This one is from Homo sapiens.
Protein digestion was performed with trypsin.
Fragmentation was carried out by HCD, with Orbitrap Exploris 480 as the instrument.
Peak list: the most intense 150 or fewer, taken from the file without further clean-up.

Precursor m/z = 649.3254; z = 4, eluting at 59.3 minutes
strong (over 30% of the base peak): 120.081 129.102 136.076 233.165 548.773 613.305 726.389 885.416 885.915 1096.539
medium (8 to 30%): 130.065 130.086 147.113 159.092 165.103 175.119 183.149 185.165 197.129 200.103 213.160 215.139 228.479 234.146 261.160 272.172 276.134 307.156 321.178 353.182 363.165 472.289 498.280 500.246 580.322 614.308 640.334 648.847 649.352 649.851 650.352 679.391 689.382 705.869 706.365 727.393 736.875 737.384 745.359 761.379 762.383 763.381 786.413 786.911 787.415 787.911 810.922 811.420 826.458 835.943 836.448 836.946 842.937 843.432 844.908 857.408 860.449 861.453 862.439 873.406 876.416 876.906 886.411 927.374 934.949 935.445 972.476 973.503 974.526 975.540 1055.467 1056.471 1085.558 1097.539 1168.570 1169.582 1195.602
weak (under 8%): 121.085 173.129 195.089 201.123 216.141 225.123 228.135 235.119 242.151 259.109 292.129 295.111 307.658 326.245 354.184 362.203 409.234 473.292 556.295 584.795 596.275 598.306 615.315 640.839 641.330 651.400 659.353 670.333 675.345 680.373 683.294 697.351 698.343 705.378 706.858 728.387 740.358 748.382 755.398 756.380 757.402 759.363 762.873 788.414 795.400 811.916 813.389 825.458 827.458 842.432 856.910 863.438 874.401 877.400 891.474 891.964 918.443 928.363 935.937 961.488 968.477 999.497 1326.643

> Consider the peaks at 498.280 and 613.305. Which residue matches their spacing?
Between the peaks lies a gap of 115.025, matching aspartate (D), for which the residue mass is 115.027.

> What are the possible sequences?
RLNNDLVGSTENLLKEDSCTASSK, very strong

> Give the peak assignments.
{"129.102": "y1-H2O", "130.086": "y1-NH3", "147.113": "y1", "234.146": "y2", "307.156": "b5²⁺", "307.658": "b5²⁺ M+1", "321.178": "y3", "498.280": "b4", "596.275": "y6", "613.305": "b5", "614.308": "b5 M+1", "615.315": "b5 M+2", "698.343": "y13²⁺", "726.389": "b6", "727.393": "b6 M+1", "762.873": "y14²⁺", "763.381": "y14²⁺ M+1", "813.389": "y15²⁺", "825.458": "b7", "856.910": "y16²⁺", "857.408": "y16²⁺ M+1", "876.416": "y17-H2O²⁺", "876.906": "y17-NH3²⁺", "877.400": "y17-NH3²⁺ M+1", "885.416": "y17²⁺", "885.915": "y17²⁺ M+1", "886.411": "y17²⁺ M+2", "927.374": "y9", "934.949": "y18²⁺", "935.445": "y18²⁺ M+1", "1055.467": "y10", "1056.471": "y10 M+1"}
Looks chimeric with: IFAQYMVPHNLETTER (3+), giving y1 175.119, b2 261.160, y6 748.382, y9 1096.539, y10 1195.602, y11 1326.643